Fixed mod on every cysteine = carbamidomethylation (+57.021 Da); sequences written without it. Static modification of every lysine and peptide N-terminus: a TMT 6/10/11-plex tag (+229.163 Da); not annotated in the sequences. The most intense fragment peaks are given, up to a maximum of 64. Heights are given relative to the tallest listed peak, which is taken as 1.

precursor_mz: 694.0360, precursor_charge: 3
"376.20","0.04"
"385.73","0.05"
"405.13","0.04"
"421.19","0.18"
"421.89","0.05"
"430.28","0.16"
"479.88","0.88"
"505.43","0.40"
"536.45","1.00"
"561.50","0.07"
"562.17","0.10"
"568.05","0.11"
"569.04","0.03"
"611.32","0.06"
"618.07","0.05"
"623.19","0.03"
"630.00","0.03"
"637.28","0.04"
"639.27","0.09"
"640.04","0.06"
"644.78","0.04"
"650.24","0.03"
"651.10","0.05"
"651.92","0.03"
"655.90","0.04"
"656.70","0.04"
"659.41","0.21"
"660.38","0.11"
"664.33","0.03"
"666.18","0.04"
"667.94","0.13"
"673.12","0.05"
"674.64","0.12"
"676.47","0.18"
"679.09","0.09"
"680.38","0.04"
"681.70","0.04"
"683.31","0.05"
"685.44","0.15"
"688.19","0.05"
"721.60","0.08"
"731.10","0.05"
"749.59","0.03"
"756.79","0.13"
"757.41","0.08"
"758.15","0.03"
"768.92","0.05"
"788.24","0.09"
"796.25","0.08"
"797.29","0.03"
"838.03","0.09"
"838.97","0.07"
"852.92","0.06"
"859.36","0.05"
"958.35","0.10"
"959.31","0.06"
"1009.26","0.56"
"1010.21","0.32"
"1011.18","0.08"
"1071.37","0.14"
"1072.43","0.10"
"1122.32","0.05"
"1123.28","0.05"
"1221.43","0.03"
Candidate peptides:
1. SSGILTAVLPCLAYDDR | high, 99%
Modifications: only the fixed ones
Formula: C88[13C]4H151N22[15N]O29S
Calculated monoisotopic mass: 2079.0873 Da
Bond coverage: 7 of 16
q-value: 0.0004
Source protein: Protein VAC14 homolog (Vac14, Q80WQ2)
Protein positions: 297-313
Species: Mus musculus
Precursor neutral mass: 2079.086 Da
Order taken from the database: S1-T6, P10-L12, D15-R17
Interpreted peaks: y3 = 405.13, b7 2+ = 430.28, b8 2+ = 479.88, y8 2+ = 505.43, b9 2+ = 536.45, y9 2+ = 562.17, y4 = 568.05, y4 M+1 = 569.04, y10 2+ = 611.32, y5 = 639.27, b13 2+ = 756.79, b6 = 788.24, b7 = 859.36, b8 = 958.35, b8 M+1 = 959.31, y8 = 1009.26, y8 M+1 = 1010.21, b9 = 1071.37, b9 M+1 = 1072.43, y9 = 1122.32, y9 M+1 = 1123.28, y10 = 1221.43

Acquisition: The sample was taken from Mus musculus. The sample was digested using trypsin. How were the ions fragmented? By CID. Fragment m/z values are accurate only to about 0.5.